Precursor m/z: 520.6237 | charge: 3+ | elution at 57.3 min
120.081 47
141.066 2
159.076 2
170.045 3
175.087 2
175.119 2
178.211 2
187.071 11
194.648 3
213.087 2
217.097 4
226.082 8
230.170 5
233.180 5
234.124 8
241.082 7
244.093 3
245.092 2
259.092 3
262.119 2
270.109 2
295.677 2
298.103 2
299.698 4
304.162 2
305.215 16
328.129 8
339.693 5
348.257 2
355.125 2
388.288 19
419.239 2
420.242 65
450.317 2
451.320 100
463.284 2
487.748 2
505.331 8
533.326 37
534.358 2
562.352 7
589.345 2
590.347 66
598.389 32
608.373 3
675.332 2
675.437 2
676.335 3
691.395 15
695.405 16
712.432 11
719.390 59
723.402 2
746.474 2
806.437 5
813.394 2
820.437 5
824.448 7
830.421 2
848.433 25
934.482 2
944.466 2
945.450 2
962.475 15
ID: (tmtpro)-DLGEENFK(tmtpro) (prob. 99%)
Modifications: a TMTpro tag on the N-terminus and a TMTpro tag on K8 | Molecular formula: C57[13C]14H112N12[15N]4O22 | Theoretical neutral mass: 1558.8488 Da | Intensity explained: 84% | Source protein: Albumin (ALB, P02768) | Location: 37-44 | Species: Homo sapiens | Residues the ladder does not order: none
Assignments:
y1: 451.32
y2: 598.39
y2²⁺: 299.70
y3: 712.43
b1: 420.24
b2: 533.33
b3: 590.35
b4: 719.39
b5: 848.43
b6: 962.48
y3-NH3: 695.41
y4-NH3: 824.45
b5-H2O: 830.42
b6-H2O: 944.47
b6-NH3: 945.45
a2: 505.33
a3: 562.35
a4: 691.40
a5: 820.44
a6: 934.48
int. GE-CO: 159.08
int. GE: 187.07
int. EN-H2O: 226.08
int. NF-CO: 234.12
int. EE-H2O: 241.08
int. EN: 244.09
int. EE: 259.09
int. NF: 262.12
immonium F: 120.08
cleaved tag: 305.22

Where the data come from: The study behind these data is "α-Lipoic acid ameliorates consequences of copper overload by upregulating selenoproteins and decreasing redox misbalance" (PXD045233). The biological source of the sample is Mus musculus. Sample conditions: strain: 3T3-L1; material: preadipocytes; method: TMTpro labelling, no fractionation. The sample was digested using trypsin. Spectra were acquired by HCD fragmentation.